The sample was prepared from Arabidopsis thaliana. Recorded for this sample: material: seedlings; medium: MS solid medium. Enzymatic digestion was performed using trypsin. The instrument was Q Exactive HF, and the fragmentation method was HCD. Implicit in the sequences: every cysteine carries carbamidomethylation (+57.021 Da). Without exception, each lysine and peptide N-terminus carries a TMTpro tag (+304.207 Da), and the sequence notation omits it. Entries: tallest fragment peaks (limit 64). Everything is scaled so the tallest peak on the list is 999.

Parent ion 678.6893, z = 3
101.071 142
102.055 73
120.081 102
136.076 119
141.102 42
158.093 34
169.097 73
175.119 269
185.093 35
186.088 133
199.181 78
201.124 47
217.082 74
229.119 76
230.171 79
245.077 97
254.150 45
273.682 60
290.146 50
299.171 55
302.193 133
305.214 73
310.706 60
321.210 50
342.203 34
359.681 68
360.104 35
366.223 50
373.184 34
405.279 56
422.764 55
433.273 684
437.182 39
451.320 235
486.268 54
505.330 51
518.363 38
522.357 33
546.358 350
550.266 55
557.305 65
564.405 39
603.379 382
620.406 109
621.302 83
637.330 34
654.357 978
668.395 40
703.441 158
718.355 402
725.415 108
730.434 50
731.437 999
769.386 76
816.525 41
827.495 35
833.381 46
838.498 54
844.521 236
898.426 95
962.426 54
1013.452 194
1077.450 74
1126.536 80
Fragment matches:
immonium Q: 101.071
immonium E: 102.055
int PA-CO: 141.102
y1-NH3: 158.093
int PA: 169.097
y1: 175.119
int GQ: 186.088
int LD-CO: 201.124
int DE-CO: 217.082
int LD: 229.119
int DE: 245.077
y2: 290.146
int LGQ: 299.171
cleaved tag: 305.214
int LLD: 342.203
y6 2+: 359.681
int DED: 360.104
y3-CH4SO: 373.184
a1: 405.279
b1: 433.273
y3: 437.182
y4-CH4SO: 486.268
a2: 518.363
b2: 546.358
y4: 550.266
y5-CH4SO: 557.305
b3: 603.379
y5: 621.302
y6-CH4SO: 654.357
a4: 703.441
y6: 718.355
b4: 731.437
y7-CH4SO: 769.386
a5: 816.525
b5-NH3: 827.495
y7: 833.381
b5: 844.521
y8-CH4SO: 898.426
y8: 962.426
y9-CH4SO: 1013.452
y9: 1077.450
y10-CH4SO: 1126.536
ID: QLGQLLDEDPALM[Oxidation]DR
Est. probability: 0.99
Not ruled out: none
Calculated monoisotopic mass: 2033.0424 Da | Precursor mass error: +1.8 ppm | Intensity explained: 81% | Bond coverage: 14 of 14 | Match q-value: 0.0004 | Precursor neutral mass: 2033.046 Da